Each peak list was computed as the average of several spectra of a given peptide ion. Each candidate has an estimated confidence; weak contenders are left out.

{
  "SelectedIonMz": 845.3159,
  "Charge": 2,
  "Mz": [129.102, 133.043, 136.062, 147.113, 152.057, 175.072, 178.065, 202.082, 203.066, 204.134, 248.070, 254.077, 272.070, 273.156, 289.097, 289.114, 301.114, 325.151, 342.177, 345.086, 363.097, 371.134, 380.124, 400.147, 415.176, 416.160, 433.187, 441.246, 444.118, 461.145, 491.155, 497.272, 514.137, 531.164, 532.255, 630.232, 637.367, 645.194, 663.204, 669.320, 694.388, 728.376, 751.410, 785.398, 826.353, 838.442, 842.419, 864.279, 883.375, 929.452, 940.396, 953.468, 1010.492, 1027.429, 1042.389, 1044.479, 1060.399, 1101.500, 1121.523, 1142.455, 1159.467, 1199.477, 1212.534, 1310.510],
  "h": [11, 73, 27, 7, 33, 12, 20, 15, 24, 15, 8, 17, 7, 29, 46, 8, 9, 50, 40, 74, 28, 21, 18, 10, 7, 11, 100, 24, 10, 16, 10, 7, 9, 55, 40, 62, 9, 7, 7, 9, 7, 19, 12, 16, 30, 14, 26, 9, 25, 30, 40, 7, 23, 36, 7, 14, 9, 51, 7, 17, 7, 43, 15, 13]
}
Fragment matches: y(1) +K 147.113, y(2) +G 204.134, y(3) +S[+79.9663] 371.134, y(4) +C[+57.0215] 531.164, y(5) +V 630.232, y(7) +PV 826.353, y(8) +G 883.375, y(9) +G 940.396, y(10) +S 1027.429, y(11) +D 1142.455, y(12) +G 1199.477, b(2) +DS 203.066, b(3) +C[+57.0215] 363.097, b(4) +Q 491.155, b(6) +GD 663.204, b(9) +SGG 864.279, b(11) +PV 1060.399, b(12) +V 1159.467, y(1)-H2O 129.102, y(3)-H3PO4 273.156, y(4)-H3PO4 433.187, y(4)-NH3 514.137, y(5)-H3PO4 532.255, y(7)-H3PO4 728.376, y(8)-H3PO4 785.398, y(9)-H3PO4 842.419, y(10)-H3PO4 929.452, y(11)-H3PO4 1044.479, y(12)-H3PO4 1101.500, y(13)-NH3 1310.510, b(3)-H2O 345.086, b(6)-H2O 645.194, b(11)-H2O 1042.389, a(2) 175.072, internal-SGG 202.082, internal-SC[+57.0215] 248.070, internal-C[+57.0215]Q 289.097, internal-QGD 301.114, internal-C[+57.0215]QGD 461.145, imm. C(cam) 133.043
Call: DSC[+57.0215]QGDSGGPVVC[+57.0215]S[+79.9663]GK
Est. probability: 0.99
PTMs: carbamidomethylation on C3, carbamidomethylation on C13 and phosphorylation on S14
Molecular formula: C61H101N20O30PS2
Explained intensity: 73%
Order not shown by the fragments: D1-S2, P10-V11

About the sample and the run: This sample is of Escherichia coli origin. Ion dissociation was performed by HCD.